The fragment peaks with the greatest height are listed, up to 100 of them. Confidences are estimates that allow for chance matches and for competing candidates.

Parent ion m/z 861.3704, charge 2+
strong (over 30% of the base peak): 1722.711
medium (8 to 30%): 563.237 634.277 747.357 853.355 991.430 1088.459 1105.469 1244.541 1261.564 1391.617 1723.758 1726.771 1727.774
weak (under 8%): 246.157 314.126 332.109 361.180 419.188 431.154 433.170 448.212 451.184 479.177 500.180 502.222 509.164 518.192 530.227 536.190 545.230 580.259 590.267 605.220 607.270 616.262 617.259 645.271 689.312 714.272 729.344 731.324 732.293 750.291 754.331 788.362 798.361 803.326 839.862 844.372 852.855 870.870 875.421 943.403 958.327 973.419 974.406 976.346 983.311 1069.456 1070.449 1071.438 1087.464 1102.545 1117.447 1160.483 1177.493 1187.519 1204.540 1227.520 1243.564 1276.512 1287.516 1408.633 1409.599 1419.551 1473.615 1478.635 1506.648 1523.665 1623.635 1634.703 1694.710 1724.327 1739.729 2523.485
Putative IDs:
* SE(-h2o)DFGVNEDLADSDAR (50%)
* S(-h2o)EDFGVNEDLADSDAR (35%)
* SED(-h2o)FGVNEDLADSDAR (5%)
The site of the modification is ambiguous.
Source protein: Annexin A1 (ANXA1, P04083); Protein's organism: Homo sapiens
Fragment assignments, taking the likeliest candidate: 246.157 = y2 | 361.180 = y3 | 431.154 = int(E(-h2o)DFG) | 448.212 = y4 | 500.180 = b5-H2O | 518.192 = b5 | 545.230 = y5-H2O | 563.237 = y5 | 616.262 = y6-H2O | 617.259 = b6 | 634.277 = y6 | 714.272 = b7-NH3 | 729.344 = y7-H2O | 747.357 = y7 | 844.372 = y8-H2O | 852.855 = precursor-NH3++ | 958.327 = b9-NH3 | 973.419 = y9-H2O | 974.406 = y9-NH3 | 991.430 = y9 | 1070.449 = b10-H2O | 1071.438 = b10-NH3 | 1087.464 = y10-H2O | 1088.459 = b10 | 1105.469 = y10 | 1187.519 = y11-NH3 | 1204.540 = y11 | 1243.564 = y12-H2O | 1244.541 = y12-NH3 | 1261.564 = y12 | 1391.617 = y13-NH3 | 1408.633 = y13 | 1506.648 = y14-NH3 | 1523.665 = y14 | 1634.703 = y15

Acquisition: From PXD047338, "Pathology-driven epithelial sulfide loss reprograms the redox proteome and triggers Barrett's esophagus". The biological source of the sample is Homo sapiens. Sample details: material: esophageal biopsy. Proteins were proteolysed with trypsin. Spectra from timsTOF Pro 2.